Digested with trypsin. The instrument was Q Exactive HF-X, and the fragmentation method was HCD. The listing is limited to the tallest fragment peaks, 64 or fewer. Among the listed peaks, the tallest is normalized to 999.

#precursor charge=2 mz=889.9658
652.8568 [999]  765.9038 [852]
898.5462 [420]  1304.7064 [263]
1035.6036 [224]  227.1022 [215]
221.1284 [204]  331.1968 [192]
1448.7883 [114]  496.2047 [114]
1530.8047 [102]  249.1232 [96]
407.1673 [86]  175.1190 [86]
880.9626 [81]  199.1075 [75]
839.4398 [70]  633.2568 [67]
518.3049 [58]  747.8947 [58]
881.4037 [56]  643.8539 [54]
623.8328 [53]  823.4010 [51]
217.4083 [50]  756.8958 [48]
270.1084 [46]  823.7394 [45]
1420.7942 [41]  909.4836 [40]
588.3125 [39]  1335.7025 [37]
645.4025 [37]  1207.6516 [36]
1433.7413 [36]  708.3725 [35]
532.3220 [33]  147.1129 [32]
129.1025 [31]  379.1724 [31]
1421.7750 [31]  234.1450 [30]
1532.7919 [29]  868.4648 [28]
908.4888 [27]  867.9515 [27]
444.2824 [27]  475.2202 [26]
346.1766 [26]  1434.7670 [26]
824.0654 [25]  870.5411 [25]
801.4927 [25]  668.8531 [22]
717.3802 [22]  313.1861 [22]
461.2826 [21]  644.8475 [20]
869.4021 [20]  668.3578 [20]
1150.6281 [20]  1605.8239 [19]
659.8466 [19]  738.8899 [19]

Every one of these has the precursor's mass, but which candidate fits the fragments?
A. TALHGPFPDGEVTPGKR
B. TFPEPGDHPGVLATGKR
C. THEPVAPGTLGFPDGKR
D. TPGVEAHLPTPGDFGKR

Answer: B
Ion matches (b and y): 2 for A, 20 for B, 2 for C and 3 for D.

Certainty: high, 99%
Matched peaks: 175.1190 (y1); 199.1075 (internal-PE-CO); 221.1284 (a2); 227.1022 (internal-PE); 249.1232 (b2); 270.1084 (internal-PGD); 346.1766 (b3); 407.1673 (internal-PGDH); 461.2826 (y4); 475.2202 (b4); 496.2047 (internal-PEPGD); 518.3049 (y10 2+); 532.3220 (y5); 643.8539 (y13-H2O 2+); 645.4025 (y6); 652.8568 (y13 2+); 708.3725 (y14-H2O 2+); 717.3802 (y14 2+); 756.8958 (y15-H2O 2+); 765.9038 (y15 2+); 801.4927 (y8); 839.4398 (y16 2+); 880.9626 (prec-H2O 2+); 898.5462 (y9); 1035.6036 (y10); 1150.6281 (y11); 1207.6516 (y12); 1304.7064 (y13); 1433.7413 (y14); 1530.8047 (y15)
Looks chimeric with: ATPRPTPVNSATAALPSK/2 at m/z 889.99, with 147.1129 (y1); 234.1450 (y2); 331.1968 (y3); 444.2824 (y4); 1335.7025 (b14); 1448.7883 (b15)